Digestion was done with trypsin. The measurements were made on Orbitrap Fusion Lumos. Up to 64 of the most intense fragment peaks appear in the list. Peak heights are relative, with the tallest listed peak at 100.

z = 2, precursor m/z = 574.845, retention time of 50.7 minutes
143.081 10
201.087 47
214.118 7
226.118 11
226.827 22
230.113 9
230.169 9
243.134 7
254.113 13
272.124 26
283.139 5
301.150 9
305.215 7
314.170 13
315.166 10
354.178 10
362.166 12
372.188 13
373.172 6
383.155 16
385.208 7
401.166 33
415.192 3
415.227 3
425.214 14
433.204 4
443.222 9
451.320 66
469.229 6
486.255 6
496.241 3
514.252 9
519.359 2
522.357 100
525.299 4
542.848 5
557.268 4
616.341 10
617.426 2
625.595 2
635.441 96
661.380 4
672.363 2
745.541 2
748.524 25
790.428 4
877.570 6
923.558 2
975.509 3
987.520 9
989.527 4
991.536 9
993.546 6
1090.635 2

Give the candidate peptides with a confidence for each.
EAAEILAK(+304.21) (very high)

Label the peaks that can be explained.
143.081 [internal-AA], 201.087 [b2], 243.134 [internal-EI], 254.113 [b3-H2O], 272.124 [b3], 305.215 [intact tag], 314.170 [internal-AEI], 373.172 [a4], 383.155 [b4-H2O], 385.208 [internal-AAEI], 401.166 [b4], 451.320 [y1], 486.255 [a5], 496.241 [b5-H2O], 514.252 [b5], 522.357 [y2], 617.426 [y3-H2O], 635.441 [y3], 748.524 [y4], 877.570 [y5]

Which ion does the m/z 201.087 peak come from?
For m/z 201.087, the assignment is b2: the first 2 residues (EA), charge 1+.

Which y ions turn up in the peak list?
y1, y2, y3, y4 and y5.

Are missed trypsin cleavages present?
There are none.